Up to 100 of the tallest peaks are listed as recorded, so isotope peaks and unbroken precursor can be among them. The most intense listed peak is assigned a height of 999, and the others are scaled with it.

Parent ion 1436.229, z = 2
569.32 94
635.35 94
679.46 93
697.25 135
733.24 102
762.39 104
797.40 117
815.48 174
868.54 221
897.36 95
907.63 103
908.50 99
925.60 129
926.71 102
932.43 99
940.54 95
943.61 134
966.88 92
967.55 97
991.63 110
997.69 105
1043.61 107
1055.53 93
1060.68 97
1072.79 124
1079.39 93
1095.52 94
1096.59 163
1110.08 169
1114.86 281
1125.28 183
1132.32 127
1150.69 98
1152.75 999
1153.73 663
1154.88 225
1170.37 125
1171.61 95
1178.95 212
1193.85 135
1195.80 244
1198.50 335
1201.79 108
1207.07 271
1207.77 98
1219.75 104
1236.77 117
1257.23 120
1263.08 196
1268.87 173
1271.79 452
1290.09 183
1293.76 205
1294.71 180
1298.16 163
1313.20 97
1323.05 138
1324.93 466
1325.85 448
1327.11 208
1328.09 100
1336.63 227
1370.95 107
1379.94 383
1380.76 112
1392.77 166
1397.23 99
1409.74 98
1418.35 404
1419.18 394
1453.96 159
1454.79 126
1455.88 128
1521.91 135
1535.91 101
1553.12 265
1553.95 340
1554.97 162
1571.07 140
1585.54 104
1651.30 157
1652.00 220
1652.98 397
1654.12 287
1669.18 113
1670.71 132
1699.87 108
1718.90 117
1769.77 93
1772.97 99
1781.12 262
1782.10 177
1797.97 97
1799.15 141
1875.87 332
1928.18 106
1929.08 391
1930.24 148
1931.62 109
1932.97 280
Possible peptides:
- SLEEGQAVEFEVVEGDRGPQ(deam)AANVVKL | medium
- SLEEGQAVEFEVVEGDRGPQAAN(deam)VVKL | very low
The fragments leave the site open.
Protein: Cold shock protein CspA (cspA, Q7A2R8) | Species: Staphylococcus aureus | Neutral mass: 2870.443 Da
Ion assignments (first sequence): [(797.40, "b8-NH3"), (925.60, "b9-H2O"), (940.54, "y9"), (943.61, "b9"), (997.69, "y10"), (1219.75, "b11"), (1268.87, "y12"), (1271.79, "y24 2+"), (1392.77, "y26 2+"), (1454.79, "y14"), (1455.88, "y14 13C"), (1535.91, "y15-H2O"), (1553.95, "y15"), (1554.97, "y15 13C"), (1652.98, "y16"), (1654.12, "y16 13C"), (1718.90, "b16"), (1929.08, "y18"), (1930.24, "y18 13C")]

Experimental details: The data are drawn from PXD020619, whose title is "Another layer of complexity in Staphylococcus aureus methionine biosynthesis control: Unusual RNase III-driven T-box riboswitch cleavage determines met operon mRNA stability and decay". Sample source (organism): Staphylococcus aureus subsp. aureus str. Newman. The sample: strain: Newman; material: cells; medium: chemically defined medium without methionine; treatment: methionine addition after methionine deprivation; dose: 10 mM methionine; time: 240 min after methionine addition; method: Orbitrap Elite, label-free. Protease used: trypsin. The spectra were recorded with CID fragmentation. Expect fragment mass errors of up to 0.5 m/z.